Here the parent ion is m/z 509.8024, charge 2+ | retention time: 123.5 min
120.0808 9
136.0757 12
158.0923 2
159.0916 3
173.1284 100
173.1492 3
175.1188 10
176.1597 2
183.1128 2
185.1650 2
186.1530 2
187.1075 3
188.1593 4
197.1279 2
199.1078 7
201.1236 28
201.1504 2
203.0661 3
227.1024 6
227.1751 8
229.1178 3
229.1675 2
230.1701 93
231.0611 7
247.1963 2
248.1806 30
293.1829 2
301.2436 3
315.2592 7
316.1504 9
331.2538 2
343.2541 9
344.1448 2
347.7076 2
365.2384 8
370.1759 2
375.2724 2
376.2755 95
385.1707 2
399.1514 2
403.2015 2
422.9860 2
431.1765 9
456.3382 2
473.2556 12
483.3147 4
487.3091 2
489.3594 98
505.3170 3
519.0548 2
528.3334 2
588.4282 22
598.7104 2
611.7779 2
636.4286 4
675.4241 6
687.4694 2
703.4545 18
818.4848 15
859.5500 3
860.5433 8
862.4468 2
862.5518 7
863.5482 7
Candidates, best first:
1) SLDDVIK[TMT6plex] 95%
PTMs: a TMT 6/10/11-plex tag on K7
Chemical formula: C42[13C]4H80N9[15N]O15
Monoisotopic mass: 1017.5909 Da
Precursor error: -0.7 ppm
Intensity explained: 70%
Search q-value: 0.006
Protein: Aldehyde dehydrogenase 1A1 (ALDH1A1, P00352)
Protein positions: 413-419
Taxon: Homo sapiens
Residues the ladder does not order: S1-L2
Ion assignments: 173.1284 a2, 183.1128 b2-H2O, 201.1236 b2, 203.0661 int(DD-CO), 229.1178 int(LD), 230.1701 tag ion, 231.0611 int(DD), 316.1504 b3, 344.1448 int(LDD), 376.2755 y1, 431.1765 b4, 489.3594 y2, 588.4282 y3, 703.4545 y4, 818.4848 y5

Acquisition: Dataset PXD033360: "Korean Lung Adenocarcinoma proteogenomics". Biological source: Homo sapiens. The peptides come from proteins digested with trypsin. Spectra were recorded on Q Exactive using HCD fragmentation.